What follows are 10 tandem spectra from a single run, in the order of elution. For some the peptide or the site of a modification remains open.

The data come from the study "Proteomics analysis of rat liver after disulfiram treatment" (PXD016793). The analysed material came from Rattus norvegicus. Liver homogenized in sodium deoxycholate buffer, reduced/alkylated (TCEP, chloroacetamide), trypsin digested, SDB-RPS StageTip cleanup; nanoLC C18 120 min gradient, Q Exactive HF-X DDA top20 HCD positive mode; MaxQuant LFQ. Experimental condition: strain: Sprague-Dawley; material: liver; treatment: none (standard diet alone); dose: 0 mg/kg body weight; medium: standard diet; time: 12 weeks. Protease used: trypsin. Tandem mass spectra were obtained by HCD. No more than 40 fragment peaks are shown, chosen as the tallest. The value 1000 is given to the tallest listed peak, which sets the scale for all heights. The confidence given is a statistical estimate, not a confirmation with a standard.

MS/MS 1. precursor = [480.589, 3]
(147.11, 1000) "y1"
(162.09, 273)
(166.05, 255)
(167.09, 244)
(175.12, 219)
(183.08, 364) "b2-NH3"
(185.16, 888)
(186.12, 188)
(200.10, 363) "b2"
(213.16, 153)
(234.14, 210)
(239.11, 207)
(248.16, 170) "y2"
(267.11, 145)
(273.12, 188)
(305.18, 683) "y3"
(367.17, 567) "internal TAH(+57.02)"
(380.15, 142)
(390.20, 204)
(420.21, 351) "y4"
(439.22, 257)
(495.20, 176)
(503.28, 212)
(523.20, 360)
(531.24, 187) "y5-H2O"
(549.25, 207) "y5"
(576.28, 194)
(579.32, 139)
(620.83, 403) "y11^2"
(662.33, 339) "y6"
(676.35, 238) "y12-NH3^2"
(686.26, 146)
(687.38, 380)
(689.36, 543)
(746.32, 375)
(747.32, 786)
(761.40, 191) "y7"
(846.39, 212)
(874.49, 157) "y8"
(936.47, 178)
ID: AQTAH(+57.02)IVLEDGTK
Chance of being right: 70%
Alternative assignments: none

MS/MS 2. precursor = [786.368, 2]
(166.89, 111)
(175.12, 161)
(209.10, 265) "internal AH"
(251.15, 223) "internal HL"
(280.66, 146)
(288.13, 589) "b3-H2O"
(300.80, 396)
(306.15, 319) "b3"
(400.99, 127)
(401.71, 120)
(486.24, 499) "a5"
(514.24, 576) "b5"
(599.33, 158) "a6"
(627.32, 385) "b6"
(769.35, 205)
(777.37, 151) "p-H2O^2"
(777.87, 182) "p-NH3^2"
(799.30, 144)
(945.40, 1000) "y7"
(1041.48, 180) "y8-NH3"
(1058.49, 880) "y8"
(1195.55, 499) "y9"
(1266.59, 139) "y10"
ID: GTFAHLSELH(+57.02)C(+57.02)DK
Chance of being right: 35%
Alternative assignments: none

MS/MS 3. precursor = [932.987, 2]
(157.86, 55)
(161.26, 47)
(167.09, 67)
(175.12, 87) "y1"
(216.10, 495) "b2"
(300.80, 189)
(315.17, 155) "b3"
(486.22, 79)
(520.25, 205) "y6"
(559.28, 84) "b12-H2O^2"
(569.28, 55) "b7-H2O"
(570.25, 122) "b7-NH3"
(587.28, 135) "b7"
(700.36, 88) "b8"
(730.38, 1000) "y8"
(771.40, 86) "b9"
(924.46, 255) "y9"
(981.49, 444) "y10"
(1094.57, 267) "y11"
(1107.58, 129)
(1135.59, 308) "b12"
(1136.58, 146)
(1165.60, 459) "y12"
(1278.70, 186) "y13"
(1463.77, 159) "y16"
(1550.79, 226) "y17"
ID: TNVSGGAIALGH(+57.02)PLGGSGSR
Chance of being right: 75%
Alternative assignments: none

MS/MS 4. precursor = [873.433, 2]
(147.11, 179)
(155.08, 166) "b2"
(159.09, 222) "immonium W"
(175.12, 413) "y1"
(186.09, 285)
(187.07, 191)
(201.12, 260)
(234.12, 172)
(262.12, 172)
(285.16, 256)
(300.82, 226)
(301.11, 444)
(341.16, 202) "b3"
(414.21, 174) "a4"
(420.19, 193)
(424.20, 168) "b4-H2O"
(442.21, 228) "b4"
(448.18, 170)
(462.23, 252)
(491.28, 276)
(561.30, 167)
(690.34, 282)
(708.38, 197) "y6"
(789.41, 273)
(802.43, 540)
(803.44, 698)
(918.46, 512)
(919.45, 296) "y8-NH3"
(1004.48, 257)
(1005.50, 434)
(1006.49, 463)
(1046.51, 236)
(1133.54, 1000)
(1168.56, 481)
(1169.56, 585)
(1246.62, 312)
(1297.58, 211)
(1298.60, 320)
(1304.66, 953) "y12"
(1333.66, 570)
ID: GPWTPEAAVEHPEAVR
Chance of being right: 65%
Alternative assignments: none

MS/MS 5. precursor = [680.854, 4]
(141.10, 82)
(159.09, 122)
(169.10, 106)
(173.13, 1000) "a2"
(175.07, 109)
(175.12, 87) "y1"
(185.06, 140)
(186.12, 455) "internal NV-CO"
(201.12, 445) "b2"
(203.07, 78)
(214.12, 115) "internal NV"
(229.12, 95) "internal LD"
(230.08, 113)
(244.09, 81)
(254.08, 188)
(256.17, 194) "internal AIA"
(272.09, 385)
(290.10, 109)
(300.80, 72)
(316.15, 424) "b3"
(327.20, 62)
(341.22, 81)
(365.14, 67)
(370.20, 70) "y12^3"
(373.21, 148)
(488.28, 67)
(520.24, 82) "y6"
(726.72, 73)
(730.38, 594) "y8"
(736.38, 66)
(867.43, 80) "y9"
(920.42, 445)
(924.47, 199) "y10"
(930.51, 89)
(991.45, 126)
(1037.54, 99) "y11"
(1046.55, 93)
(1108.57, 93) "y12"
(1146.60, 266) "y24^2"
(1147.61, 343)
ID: SLDLDPSK(+57.02)TNVSGGAIALGHPLGGSGSR
Chance of being right: 30%
Alternative assignments: none

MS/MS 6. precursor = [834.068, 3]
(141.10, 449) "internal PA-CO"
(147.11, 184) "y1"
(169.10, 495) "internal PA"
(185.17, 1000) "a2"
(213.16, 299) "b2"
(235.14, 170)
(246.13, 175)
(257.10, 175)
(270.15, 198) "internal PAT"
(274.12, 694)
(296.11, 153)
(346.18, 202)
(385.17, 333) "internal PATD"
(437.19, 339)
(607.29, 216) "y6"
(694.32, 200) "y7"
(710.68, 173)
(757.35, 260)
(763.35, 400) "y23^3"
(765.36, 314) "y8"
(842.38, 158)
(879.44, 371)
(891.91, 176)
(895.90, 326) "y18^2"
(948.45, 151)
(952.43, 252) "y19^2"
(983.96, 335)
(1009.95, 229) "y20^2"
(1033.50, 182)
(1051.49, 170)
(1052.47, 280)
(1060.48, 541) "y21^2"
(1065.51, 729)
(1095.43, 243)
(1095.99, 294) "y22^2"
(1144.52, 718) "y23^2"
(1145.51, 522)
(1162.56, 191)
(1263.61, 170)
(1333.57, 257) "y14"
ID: VIPATDLSEQISTAGTEASGTGNMK with a sodium ion in place of a proton (+21.982 Da); the site is not settled
Chance of being right: 90%
Alternative assignments: none
Organism: Rattus norvegicus

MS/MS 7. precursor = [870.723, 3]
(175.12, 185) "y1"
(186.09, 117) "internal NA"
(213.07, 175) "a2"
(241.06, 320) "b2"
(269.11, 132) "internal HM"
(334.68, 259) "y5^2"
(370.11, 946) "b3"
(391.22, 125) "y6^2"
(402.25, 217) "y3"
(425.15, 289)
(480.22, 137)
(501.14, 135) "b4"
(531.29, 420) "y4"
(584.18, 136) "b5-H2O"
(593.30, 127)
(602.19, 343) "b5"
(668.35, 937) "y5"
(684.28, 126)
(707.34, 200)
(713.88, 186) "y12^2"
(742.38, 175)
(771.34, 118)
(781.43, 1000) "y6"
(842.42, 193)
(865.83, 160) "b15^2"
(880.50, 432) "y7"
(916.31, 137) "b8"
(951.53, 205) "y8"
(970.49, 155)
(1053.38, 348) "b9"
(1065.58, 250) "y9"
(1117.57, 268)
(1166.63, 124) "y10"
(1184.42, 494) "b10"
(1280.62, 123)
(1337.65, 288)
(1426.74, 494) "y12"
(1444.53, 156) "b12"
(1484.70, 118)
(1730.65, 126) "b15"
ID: C(+39.99)PEMTDQAHMPYTNAVIHEVQR
Chance of being right: 75%
Alternative assignments: none

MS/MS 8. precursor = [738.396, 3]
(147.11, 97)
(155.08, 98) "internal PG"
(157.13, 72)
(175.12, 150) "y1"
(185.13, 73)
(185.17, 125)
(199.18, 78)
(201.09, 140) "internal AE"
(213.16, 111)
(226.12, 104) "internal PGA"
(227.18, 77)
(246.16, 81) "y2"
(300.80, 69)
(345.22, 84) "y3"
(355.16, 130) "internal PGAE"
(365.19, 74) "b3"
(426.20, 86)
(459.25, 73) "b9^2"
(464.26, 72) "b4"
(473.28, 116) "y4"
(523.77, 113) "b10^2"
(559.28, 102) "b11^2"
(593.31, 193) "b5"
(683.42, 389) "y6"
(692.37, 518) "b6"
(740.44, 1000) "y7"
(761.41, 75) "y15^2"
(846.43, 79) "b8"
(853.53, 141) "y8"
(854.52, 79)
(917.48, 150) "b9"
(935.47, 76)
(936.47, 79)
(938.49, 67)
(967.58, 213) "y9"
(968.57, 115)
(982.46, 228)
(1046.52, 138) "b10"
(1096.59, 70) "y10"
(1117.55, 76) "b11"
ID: GIH(+57.02)VEVPGAEAENLGPLQVAR
Chance of being right: 65%
Alternative assignments: (+57.02)-GIHVEVPGAEAENLGPLQVAR [10%]

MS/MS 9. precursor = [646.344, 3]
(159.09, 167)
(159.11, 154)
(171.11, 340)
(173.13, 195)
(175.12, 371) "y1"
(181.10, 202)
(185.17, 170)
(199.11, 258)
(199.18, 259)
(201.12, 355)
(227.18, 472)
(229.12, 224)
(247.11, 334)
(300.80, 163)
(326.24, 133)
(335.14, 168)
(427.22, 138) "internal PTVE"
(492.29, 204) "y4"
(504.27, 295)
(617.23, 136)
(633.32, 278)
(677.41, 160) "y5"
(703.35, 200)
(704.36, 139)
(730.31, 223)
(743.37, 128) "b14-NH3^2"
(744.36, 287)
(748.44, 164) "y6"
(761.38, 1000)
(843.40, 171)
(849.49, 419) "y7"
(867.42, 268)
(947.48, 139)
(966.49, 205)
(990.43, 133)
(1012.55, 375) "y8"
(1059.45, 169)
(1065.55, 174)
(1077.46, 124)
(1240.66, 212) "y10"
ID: GNPTVEVDLYTAK(+57.02)GLFR
Chance of being right: 40%
Alternative assignments: none

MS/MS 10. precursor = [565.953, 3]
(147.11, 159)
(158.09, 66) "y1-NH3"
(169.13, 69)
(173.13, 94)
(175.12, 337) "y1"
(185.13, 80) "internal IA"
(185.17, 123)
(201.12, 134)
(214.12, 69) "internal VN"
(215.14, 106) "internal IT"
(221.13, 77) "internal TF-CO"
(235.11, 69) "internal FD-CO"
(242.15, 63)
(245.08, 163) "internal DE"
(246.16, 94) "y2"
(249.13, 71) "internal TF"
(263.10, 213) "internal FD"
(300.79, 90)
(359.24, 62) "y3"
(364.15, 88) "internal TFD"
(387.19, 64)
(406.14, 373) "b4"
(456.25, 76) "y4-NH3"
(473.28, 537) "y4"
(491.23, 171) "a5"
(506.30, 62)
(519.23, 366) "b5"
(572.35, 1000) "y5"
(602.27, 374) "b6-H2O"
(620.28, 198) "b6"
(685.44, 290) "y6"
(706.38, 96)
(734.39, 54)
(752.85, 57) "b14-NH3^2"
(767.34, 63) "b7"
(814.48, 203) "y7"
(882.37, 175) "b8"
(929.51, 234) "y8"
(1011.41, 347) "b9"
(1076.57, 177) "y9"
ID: HNGN(-17.03)ITFDEIVNIAR
Chance of being right: 35%
Alternative assignments: HN(-17.03)GNITFDEIVNIAR [35%]